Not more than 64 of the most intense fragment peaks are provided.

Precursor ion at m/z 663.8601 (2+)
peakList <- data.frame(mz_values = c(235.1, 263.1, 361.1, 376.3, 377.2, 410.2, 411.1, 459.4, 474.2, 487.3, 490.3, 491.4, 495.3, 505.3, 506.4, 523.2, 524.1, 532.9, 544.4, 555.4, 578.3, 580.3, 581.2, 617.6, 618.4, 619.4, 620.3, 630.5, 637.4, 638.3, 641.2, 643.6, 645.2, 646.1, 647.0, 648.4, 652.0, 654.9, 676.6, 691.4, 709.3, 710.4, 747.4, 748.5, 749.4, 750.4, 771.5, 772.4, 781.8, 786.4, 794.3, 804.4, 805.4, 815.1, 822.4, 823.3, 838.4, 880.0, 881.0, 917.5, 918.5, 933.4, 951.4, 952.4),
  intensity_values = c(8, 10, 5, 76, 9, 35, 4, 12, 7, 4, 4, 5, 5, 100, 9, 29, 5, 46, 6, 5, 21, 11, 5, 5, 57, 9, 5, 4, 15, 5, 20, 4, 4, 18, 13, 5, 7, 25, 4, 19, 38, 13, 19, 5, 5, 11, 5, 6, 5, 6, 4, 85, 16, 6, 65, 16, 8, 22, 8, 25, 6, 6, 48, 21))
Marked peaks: 235.1 (a2), 263.1 (b2), 376.3 (y1), 377.2 (y1 isotope), 410.2 (b3), 411.1 (b3 isotope), 459.4 (y6^2), 487.3 (y2-H2O), 495.3 (a4), 505.3 (y2), 506.4 (y2 isotope), 523.2 (b4), 524.1 (b4 isotope), 532.9 (y7^2), 580.3 (b5), 581.2 (b5 isotope), 618.4 (y3), 619.4 (y3 isotope), 654.9 (prec-H2O^2), 691.4 (b6-H2O), 709.3 (b6), 710.4 (b6 isotope), 747.4 (y4), 748.5 (y4 isotope), 786.4 (y5-H2O), 804.4 (y5), 805.4 (y5 isotope), 822.4 (b7), 823.3 (b7 isotope), 917.5 (y6), 918.5 (y6 isotope), 933.4 (b8-H2O), 951.4 (b8), 952.4 (b8 isotope)
Potential peptides:
* DFFLGELEK(tmt): 99%
Modifications: a TMT 6/10/11-plex tag on K9
Formula: C60[13C]4H96N11[15N]O18
Calculated monoisotopic mass: 1325.7070 Da
Intensity explained: 78%
Bonds covered: 7 of 8
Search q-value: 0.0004
Protein match: Triple functional domain protein (TRIO, O75962)
Position in protein: 2028-2036
Taxon: Homo sapiens
Observed mass: 1325.706 Da
Residues the ladder does not order: D1-F2

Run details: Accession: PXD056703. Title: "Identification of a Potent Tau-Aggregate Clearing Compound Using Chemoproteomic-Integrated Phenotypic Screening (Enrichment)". The sample material stems from Homo sapiens. Experimental condition: strain: SH-SY5Y; material: cell lysate; extract: streptavidin enrichment of probe-labelled proteins. Proteins were cut into peptides with trypsin. Instrument used: Orbitrap Fusion Lumos. Fragmentation used: CID. Fragment masses are of low resolution, good to about 0.5 m/z.